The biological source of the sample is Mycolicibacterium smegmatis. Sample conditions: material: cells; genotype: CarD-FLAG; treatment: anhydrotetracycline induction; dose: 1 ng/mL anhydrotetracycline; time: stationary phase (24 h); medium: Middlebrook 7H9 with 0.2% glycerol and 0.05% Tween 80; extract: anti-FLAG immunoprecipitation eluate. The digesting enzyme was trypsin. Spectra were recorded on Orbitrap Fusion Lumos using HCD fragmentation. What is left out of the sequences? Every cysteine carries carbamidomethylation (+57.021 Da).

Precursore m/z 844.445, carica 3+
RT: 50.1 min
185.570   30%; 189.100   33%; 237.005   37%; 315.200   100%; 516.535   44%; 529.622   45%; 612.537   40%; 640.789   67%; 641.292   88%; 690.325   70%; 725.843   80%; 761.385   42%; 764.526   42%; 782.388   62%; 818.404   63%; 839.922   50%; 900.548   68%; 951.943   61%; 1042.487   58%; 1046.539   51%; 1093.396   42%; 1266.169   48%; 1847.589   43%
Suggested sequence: ALSHFGEHSAGWVALAAAGALAQPAK
Confidence in the match: 60%
Labelled peaks:
  315.200 y3
  640.789 b12++
  690.325 b13++
  725.843 b14++
  782.388 b15++
  641.292 b12++ iso1